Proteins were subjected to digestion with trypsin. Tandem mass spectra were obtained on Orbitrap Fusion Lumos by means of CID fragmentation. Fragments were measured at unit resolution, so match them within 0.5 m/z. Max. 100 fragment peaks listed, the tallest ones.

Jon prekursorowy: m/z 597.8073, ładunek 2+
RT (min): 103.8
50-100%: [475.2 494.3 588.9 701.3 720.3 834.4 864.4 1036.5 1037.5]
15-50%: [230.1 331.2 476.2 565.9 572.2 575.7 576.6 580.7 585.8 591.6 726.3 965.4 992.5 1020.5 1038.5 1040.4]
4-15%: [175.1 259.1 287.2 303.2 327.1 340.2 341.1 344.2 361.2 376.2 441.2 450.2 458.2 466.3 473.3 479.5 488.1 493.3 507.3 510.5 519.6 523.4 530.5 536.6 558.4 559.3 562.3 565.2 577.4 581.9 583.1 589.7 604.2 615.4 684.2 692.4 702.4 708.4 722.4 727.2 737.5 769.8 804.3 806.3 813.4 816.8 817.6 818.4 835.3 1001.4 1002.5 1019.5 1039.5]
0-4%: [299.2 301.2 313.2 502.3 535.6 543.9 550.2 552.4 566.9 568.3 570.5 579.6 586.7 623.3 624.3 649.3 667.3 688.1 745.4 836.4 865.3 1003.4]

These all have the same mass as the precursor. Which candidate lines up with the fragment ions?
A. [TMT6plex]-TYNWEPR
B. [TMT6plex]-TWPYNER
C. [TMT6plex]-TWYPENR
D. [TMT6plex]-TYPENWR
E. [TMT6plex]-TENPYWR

Selected: D, [TMT6plex]-TYPENWR.

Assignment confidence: 99%
Peak assignments:
  175.1 y(1)
  303.2 a(1)
  331.2 b(1)
  344.2 y(2)-NH3
  361.2 y(2)
  458.2 y(3)-NH3
  466.3 a(2)
  475.2 y(3)
  494.3 b(2)
  588.9 p-H2O++
  604.2 y(4)
  692.4 a(4)
  701.3 y(5)
  720.3 b(4)
  834.4 b(5)
  835.3 b(5) isotope
  864.4 y(6)
  865.3 y(6) isotope
  992.5 a(6)
  1002.5 b(6)-H2O
  1020.5 b(6)